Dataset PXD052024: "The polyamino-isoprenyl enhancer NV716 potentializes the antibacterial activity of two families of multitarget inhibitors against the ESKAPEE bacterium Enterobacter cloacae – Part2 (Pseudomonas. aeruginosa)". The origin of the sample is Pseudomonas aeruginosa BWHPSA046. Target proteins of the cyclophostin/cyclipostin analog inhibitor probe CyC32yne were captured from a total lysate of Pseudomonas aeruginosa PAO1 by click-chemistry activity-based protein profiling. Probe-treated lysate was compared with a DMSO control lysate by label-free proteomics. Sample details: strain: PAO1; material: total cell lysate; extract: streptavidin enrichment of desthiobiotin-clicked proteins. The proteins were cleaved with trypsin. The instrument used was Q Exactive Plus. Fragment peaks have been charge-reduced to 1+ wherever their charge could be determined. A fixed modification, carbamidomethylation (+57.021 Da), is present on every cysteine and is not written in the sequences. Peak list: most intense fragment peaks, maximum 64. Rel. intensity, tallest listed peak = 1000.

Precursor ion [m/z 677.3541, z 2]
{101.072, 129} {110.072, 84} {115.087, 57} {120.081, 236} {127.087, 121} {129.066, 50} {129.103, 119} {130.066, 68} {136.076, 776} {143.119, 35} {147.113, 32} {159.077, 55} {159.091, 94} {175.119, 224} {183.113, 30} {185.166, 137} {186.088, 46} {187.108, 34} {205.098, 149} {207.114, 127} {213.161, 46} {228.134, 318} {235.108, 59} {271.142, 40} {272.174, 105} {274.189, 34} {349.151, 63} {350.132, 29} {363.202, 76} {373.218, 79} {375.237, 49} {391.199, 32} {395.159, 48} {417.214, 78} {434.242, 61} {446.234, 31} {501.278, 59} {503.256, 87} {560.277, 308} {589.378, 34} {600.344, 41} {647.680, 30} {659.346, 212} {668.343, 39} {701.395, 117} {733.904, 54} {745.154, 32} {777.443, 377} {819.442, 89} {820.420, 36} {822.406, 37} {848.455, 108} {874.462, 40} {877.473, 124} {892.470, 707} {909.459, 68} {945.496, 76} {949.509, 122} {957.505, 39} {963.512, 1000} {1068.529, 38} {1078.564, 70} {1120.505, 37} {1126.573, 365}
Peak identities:
  136.076 immonium Y
  175.119 y1
  207.114 int YA-CO
  228.134 b3
  235.108 int YA
  274.189 y2
  350.132 int YAD
  363.202 a4
  375.237 y3
  391.199 b4
  589.378 y5
  668.343 precursor-H2O++
  777.443 y7
  874.462 y8-H2O
  892.470 y8
  945.496 y9-H2O
  963.512 y9
  1126.573 y10
Peptide call: GGLYADTSTLTVR
Certainty: high
Modifications: none
Formula: C58H96N16O21
Monoisotopic mass: 1352.6936 Da
Cleavages seen: 8 of 12
Observed mass: 1352.694 Da
Order not shown by the fragments: G1-L3, T7-S8, T9-L10